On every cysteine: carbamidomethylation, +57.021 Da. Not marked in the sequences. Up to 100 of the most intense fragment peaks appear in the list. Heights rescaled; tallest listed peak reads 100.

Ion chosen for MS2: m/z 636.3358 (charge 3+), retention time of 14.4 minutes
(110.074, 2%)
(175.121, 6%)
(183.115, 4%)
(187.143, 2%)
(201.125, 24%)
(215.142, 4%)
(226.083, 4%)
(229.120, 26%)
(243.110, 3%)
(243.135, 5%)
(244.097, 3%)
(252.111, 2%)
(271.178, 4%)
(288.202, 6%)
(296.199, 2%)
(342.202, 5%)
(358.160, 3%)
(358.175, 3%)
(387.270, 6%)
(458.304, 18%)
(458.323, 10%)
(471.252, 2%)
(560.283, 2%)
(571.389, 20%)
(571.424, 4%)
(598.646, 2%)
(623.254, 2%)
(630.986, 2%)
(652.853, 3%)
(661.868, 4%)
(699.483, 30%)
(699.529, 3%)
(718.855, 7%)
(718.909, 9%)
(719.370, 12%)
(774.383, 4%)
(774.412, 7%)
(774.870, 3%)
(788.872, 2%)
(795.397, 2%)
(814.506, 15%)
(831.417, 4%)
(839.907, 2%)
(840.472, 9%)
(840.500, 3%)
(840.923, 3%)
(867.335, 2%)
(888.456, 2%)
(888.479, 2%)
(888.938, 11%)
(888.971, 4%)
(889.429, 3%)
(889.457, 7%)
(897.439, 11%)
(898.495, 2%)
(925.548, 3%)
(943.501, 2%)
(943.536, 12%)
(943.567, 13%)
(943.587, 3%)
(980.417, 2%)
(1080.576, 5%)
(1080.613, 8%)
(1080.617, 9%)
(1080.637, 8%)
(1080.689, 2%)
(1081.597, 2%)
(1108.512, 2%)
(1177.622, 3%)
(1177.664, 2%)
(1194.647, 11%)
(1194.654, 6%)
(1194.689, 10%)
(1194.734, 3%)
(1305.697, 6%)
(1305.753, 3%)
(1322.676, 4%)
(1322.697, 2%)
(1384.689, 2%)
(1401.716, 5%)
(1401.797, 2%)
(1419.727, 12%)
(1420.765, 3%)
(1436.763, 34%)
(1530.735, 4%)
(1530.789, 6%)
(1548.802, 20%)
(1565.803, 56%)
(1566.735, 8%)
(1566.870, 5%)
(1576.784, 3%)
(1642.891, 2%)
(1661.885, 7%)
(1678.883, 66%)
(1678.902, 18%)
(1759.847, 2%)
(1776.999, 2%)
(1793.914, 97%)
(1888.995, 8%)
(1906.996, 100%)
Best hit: IDIENQNHEDKLAVIR
Confidence: 0.99
Modifications: none
Molecular formula: C81H135N25O28
Calculated mass: 1905.9908 Da
Precursor error: -2.8 ppm
Intensity explained: 70%
Bond coverage: 15 of 15
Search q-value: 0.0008
Source protein: Hemocyanin (C7M84_018725, A0A3R7P7W3)
Residues: 478-493
Protein's organism: Penaeus vannamei
Peak assignments:
110.074: imm. H
175.121: y1
201.125: a2
229.120: b2
243.110: int(NQ)
243.135: int(IE)
271.178: y2-NH3
288.202: y2
342.202: b3
358.160: int(DIE)
387.270: y3
458.304: y4
471.252: b4
571.389: y5
598.646: y15³⁺
652.853: y11-H2O²⁺
661.868: y11²⁺
699.483: y6
774.412: y13-H2O²⁺
814.506: y7
831.417: y14-NH3²⁺
888.456: y15-H2O²⁺
888.938: y15-NH3²⁺
925.548: y8-H2O
943.567: y8
1080.617: y9
1177.622: y10-NH3
1194.654: y10
1305.697: y11-NH3
1322.697: y11
1419.727: y12-NH3
1436.763: y12
1548.802: y13-NH3
1565.803: y13
1661.885: y14-NH3
1678.883: y14
1793.914: y15
1906.996: parent

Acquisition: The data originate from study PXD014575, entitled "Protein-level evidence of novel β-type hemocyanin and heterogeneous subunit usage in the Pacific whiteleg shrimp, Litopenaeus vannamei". Material from Penaeus vannamei was analysed. Proteolysis was carried out with trypsin. Spectra were acquired on TripleTOF 5600.